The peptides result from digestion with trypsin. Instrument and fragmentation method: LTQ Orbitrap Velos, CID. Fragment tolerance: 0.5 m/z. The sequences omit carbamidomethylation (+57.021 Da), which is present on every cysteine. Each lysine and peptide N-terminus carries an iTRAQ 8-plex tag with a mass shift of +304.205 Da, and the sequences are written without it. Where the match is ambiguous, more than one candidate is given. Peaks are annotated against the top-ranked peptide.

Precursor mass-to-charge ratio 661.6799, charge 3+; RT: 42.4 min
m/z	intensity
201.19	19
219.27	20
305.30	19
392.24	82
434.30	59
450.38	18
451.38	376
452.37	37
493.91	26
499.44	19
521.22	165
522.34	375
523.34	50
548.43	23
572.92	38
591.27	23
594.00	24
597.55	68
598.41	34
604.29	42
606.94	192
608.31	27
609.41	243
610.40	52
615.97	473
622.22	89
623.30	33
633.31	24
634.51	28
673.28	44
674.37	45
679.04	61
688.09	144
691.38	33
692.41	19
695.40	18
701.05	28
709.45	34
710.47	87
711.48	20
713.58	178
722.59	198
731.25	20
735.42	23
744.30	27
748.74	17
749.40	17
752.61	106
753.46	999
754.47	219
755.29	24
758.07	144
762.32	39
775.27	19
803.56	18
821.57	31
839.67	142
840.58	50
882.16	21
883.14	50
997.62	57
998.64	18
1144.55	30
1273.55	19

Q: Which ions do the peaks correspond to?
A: 451.38 = y1+, 522.34 = y2+, 609.41 = y3+, 710.47 = y4+, 839.67 = y5+, 493.91 = y6++, 615.97 = y8++, 753.46 = b4+, 997.62 = b6+, 1144.55 = b7+, 572.92 = b7++, 688.09 = b9++, 821.57 = y5-H2O+, 606.94 = y8-H2O++, 735.42 = b4-H2O+, 679.04 = b9-H2O++, 722.59 = b10-H2O++, 758.07 = b11-H2O++, 452.37 = y1+ isotope, 523.34 = y2+ isotope, 610.40 = y3+ isotope, 711.48 = y4+ isotope, 754.47 = b4+ isotope, 840.58 = y5+ isotope, 998.64 = b6+ isotope

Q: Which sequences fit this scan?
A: {"EYGVPFM[Oxidation]ETSAK": "99%"}

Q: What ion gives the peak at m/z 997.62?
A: The peak at m/z 997.62 is assigned to b6+, which represents the first 6 residues (EYGVPF), charge 1+.

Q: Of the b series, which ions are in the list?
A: b4, b6, b7 and b9.

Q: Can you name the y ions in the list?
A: y1, y2, y3, y4, y5, y6 and y8.